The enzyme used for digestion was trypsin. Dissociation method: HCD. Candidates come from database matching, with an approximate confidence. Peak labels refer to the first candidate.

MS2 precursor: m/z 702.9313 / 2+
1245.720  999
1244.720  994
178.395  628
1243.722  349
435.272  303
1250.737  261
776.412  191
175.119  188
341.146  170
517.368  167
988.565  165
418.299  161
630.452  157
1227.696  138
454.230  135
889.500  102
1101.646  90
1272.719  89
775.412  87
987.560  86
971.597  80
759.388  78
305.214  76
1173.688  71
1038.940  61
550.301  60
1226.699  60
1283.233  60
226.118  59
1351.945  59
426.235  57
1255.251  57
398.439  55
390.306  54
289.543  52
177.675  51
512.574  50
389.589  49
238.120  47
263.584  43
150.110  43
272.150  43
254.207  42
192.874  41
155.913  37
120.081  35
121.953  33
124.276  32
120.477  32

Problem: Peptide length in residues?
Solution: A total of 9 residues.

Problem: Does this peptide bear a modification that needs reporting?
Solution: Yes. Reportable: a TMTpro tag on the N-terminus.

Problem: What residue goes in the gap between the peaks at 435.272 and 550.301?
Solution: The gap comes to 115.029. The residue that fits is aspartate (D), residue mass 115.027.

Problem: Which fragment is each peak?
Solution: 175.119 -> y1; 435.272 -> y3; 550.301 -> y4; 775.412 -> y6; 987.560 -> y8; 418.299 -> b1; 517.368 -> b2; 630.452 -> b3; 390.306 -> a1; 120.081 -> F immonium; 305.214 -> cleaved tag

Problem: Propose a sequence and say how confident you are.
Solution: (tmtpro)-IVLPQDLFR
Assignment confidence: high
Next best: none close